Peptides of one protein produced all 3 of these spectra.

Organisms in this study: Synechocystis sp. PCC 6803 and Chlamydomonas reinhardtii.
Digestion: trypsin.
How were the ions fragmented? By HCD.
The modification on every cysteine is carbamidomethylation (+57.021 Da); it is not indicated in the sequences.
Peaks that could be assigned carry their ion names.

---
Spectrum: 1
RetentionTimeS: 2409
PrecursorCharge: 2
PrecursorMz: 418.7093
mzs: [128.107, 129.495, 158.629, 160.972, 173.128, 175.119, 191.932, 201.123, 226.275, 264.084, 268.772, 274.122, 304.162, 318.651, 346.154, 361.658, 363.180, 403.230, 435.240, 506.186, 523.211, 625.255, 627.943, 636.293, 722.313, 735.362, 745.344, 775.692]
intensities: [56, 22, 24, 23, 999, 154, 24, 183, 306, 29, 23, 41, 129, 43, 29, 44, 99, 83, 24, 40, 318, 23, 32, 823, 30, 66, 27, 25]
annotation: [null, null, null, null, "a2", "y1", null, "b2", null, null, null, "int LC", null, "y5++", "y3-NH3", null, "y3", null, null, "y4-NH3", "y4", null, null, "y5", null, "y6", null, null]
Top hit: TVLCMGR - 99%

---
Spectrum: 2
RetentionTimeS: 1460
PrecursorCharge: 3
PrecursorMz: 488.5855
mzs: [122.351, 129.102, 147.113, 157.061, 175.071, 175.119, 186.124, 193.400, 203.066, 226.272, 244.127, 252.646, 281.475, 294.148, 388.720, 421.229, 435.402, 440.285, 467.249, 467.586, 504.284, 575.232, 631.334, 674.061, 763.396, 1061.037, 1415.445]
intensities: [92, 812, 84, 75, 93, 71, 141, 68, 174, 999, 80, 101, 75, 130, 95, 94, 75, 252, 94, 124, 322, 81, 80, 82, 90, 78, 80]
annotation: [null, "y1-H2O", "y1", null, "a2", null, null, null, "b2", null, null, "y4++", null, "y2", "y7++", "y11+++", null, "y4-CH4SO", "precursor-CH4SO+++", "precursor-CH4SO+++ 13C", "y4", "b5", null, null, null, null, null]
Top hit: SDDKELSGKPLM[+15.9949]K - 99%

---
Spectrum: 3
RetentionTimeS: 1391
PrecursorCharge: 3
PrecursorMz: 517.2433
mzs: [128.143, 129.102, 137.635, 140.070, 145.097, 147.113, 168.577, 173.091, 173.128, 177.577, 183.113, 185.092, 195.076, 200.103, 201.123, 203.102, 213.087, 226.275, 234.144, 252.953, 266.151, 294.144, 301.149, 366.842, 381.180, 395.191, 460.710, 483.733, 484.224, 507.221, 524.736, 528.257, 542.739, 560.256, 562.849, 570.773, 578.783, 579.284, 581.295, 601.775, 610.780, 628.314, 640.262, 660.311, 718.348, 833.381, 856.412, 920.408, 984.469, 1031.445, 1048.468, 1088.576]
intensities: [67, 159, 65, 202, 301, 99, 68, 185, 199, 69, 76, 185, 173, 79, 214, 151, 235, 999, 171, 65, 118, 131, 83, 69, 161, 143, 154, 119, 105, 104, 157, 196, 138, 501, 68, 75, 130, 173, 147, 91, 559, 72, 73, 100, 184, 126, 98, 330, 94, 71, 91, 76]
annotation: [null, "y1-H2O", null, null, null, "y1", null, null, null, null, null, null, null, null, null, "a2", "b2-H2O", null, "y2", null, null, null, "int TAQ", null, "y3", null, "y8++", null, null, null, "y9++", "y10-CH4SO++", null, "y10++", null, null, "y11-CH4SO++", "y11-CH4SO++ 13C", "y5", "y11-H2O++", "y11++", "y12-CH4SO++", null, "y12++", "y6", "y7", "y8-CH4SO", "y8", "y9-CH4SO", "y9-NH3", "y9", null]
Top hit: ETVTAQSDHTVM[+15.9949]SK - 99%

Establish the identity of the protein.
Elongation factor Tu, chloroplastic (CHLRE_12g516200v5, A8JHX9, Chlamydomonas reinhardtii).

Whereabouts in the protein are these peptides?
SDDKELSGKPLMK (309-321), TVLCMGR (434-440), ETVTAQSDHTVMSK (568-581).

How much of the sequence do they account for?
A total of 34 of 845 residues (4%).